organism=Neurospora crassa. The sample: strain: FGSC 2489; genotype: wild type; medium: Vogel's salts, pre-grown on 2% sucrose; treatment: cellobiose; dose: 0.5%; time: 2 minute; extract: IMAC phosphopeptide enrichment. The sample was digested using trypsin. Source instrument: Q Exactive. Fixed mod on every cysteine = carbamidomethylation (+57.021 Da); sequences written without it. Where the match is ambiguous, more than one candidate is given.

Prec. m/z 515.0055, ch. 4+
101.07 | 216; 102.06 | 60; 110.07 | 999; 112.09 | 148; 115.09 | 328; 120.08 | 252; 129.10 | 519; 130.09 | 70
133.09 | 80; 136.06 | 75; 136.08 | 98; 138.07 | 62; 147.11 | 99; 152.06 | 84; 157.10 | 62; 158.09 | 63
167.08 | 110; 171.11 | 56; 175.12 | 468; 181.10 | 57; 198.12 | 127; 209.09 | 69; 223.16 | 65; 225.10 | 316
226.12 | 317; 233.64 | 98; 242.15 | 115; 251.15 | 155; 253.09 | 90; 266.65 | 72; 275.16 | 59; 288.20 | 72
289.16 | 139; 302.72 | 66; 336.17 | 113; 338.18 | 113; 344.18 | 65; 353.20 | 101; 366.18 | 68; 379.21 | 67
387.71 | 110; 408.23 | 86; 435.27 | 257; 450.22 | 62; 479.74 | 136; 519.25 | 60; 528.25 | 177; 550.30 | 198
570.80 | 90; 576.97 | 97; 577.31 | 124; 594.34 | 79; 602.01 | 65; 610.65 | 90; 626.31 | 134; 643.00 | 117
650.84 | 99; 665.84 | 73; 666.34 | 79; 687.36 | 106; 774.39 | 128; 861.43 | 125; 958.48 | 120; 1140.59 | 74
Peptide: KSHLQPQLS[Phospho]PSSHDFLR (near certain, 99%)
Modifications: phosphorylation on S9
Theoretical neutral mass: 2055.9891 Da
Precursor error: +1.8 ppm
From protein: Mitogen activated protein kinase kinase 2 (mek-2, V5ILY0)
Protein's organism: Neurospora crassa
Precursor neutral mass: 2055.993 Da
Residues whose order the peaks leave open: K1-H3, P6-S9
Annotation:
ion	m/z
immonium Q	101.07
immonium H	110.07
immonium R-17	112.09
immonium F	120.08
y1-17	158.09
y1	175.12
b2-18	198.12
int HL-28	223.16
int SH	225.10
int QP	226.12
b4^2	233.64
int HL	251.15
int HD	253.09
y4-18^2	266.65
y2	288.20
b5-17^2	289.16
b3-17	336.17
int SHL	338.18
y5^2	344.18
b3	353.20
int HLQ	379.21
y3	435.27
y8^2	479.74
y4	550.30
y10-98^2	570.80
b5-17	577.31
b5	594.34
y5	687.36
y6	774.39
y7	861.43
y8	958.48
y10-98	1140.59